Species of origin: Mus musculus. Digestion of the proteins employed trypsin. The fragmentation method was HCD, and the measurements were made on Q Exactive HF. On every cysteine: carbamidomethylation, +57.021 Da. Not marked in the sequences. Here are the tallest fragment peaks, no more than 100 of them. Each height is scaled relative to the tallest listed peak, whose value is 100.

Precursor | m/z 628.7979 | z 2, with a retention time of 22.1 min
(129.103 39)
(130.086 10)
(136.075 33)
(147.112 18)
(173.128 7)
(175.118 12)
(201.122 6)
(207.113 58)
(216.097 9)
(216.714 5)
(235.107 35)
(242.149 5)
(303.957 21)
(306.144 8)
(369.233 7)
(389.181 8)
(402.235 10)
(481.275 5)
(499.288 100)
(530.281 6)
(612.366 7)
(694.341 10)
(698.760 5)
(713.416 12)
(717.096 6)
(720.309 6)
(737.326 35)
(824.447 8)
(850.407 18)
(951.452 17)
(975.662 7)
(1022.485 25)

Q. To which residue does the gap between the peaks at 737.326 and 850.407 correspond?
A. The match is leucine or isoleucine (L/I): gap 113.081, residue mass 113.084.

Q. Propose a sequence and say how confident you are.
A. AYATITNNCTK
Confidence in the match: 0.99
Close rivals: n/a

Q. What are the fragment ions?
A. 129.103 [y1-H2O] | 130.086 [y1-NH3] | 136.075 [immonium Y] | 147.112 [y1] | 207.113 [a2] | 216.097 [int(TN)] | 235.107 [b2] | 306.144 [b3] | 389.181 [b4-H2O] | 737.326 [y6] | 850.407 [y7] | 951.452 [y8] | 1022.485 [y9]